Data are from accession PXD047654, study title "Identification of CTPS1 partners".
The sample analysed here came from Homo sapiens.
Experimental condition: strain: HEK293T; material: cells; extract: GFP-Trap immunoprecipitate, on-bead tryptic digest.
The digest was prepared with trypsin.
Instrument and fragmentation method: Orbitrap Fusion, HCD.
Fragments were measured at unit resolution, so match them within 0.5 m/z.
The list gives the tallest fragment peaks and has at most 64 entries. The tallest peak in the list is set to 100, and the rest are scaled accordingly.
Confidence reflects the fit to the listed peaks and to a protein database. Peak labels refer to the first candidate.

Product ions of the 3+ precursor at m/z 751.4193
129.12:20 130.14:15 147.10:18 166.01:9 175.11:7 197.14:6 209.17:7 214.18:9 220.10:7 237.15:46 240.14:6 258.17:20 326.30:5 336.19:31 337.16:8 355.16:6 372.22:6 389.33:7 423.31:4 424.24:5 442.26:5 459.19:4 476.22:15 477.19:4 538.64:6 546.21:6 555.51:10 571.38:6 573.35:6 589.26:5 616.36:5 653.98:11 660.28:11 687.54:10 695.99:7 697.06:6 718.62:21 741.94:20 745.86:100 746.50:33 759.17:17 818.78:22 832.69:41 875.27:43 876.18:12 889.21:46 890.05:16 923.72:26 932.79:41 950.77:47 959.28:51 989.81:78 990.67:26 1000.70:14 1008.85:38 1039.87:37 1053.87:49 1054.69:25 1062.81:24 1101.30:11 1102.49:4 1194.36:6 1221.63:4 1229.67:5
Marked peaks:
745.86 → prec-H2O^3
989.81 → b17^2
959.28 → y16^2
1053.87 → b18^2
237.15 → b2
889.21 → b15^2
875.27 → y14^2
832.69 → b14^2
932.79 → b16^2
1008.85 → y17^2
336.19 → b3
923.72 → b16-H2O^2
718.62 → y18^3
258.17 → y2-NH3
129.12 → y1-H2O
147.10 → y1
759.17 → b13^2
476.22 → y4
660.28 → b6 or b17^3
555.51 → b14^3
209.17 → a2
389.33 → y3
372.22 → y3-NH3
571.38 → y5-H2O
589.26 → y5
459.19 → y4-NH3
477.19 → y4 13C
Sequences that fit:
1) VHVPARPYRVLNNFISNQK, 0.99
Mods: none
Mass error: +1.0 ppm
Share of listed intensity explained: 63%
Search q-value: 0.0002
Taxon: Homo sapiens
Neutral mass: 2251.236 Da
Stretches of unproven order: P4-A5, R6-N13